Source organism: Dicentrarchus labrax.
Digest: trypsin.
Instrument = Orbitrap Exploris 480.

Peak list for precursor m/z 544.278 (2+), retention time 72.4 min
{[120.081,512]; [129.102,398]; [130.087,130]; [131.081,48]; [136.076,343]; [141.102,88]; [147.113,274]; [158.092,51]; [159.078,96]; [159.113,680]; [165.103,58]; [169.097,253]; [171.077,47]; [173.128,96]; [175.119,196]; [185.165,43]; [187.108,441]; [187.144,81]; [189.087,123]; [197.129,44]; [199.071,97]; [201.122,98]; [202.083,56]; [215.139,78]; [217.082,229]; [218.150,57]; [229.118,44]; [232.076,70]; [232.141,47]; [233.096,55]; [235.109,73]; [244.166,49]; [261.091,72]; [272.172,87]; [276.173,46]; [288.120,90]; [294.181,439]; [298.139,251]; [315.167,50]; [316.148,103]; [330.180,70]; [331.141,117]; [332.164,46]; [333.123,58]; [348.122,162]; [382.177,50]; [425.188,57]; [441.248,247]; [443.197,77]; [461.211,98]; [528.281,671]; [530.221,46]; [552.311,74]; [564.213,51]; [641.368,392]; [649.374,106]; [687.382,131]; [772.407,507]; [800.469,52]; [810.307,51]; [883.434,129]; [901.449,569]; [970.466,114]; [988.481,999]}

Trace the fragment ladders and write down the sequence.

Precursor record: m/z 544.278 | charge 2+ | neutral mass 1086.541 Da.

y ions in order from the C-terminus, measured from water plus a proton (19.018):
y1 147.113: +128.095 = K
y2 294.181: +147.068 = F
y3 441.248: +147.067 = F
y4 528.281: +87.033 = S
y5 641.368: +113.087 = L/I
y6 772.407: +131.039 = M
y7 901.449: +129.042 = E
y8 988.481: +87.032 = S
Step from the last y ion to MH+: 99.07 = V

From the N-terminus, the b series, with one proton (1.007) as its origin:
b2 187.108: +186.101 = a gap consistent with S + V
b3 316.148: +129.040 = E

The peptide in the match is VSEMISFFK, at 1086.542 Da by calculation. Note that the steps do not separate L from I.

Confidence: 99%
Identified fragments: 147.113: y1 | 294.181: y2 | 441.248: y3 | 528.281: y4 | 641.368: y5 | 772.407: y6 | 901.449: y7 | 988.481: y8 | 187.108: b2 | 316.148: b3 | 129.102: y1-H2O | 130.087: y1-NH3 | 276.173: y2-H2O | 883.434: y7-H2O | 970.466: y8-H2O | 169.097: b2-H2O | 298.139: b3-H2O | 159.113: a2 | 173.128: int IS-CO | 189.087: int SE-CO | 199.071: int SE-H2O | 201.122: int IS | 217.082: int SE | 233.096: int EM-CO | 235.109: int SF | 261.091: int EM | 332.164: int MIS | 348.122: int SEM | 382.177: int SFF | 120.081: immonium F